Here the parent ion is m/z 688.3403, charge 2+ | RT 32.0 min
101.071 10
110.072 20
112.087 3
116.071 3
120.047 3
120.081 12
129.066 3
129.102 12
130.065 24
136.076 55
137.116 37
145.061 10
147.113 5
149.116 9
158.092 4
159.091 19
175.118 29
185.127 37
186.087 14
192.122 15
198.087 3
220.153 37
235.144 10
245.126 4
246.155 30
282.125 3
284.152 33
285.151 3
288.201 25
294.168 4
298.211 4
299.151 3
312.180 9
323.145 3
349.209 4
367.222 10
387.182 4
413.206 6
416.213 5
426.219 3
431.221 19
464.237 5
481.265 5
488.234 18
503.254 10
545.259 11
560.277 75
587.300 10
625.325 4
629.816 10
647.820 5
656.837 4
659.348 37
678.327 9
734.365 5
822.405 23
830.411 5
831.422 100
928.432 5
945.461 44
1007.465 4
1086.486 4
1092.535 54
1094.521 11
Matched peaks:
ion	m/z
y1 +R[Label:13C(6)15N(4)]	185.13
y3 +SD	387.18
y4 +T	488.23
y5 +V	587.30
y6 +F	734.37
y7 +P	831.42
y7++	416.21
y8 +N	945.46
y9 +F	1092.54
b2 +M[Oxidation]K[Label:13C(6)15N(2)]	284.15
b3 +F	431.22
b4 +N	545.26
y5-H2O++	285.15
y8-NH3	928.43
y8-H2O++	464.24
b2-CH4SO	220.15
b3-CH4SO	367.22
b3-H2O	413.21
b4-CH4SO	481.27
a1	120.05
immonium F	120.08
Peptide call: M[Oxidation]K[Label:13C(6)15N(2)]FNPFVTSDR[Label:13C(6)15N(4)] (prob. 99%)
Explained intensity: 42%

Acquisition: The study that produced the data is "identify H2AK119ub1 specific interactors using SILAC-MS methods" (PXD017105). The specimen is from Homo sapiens. Recorded for this sample: strain: HEK293T; material: nuclear extract pull-down; extract: mononucleosome pull-down, in-gel digest; bait: H2AK119ub1 mononucleosome and unmodified H2A mononucleosome mixed. Proteolysis: trypsin. For these measurements the instrument was Q Exactive and fragmentation was done by HCD.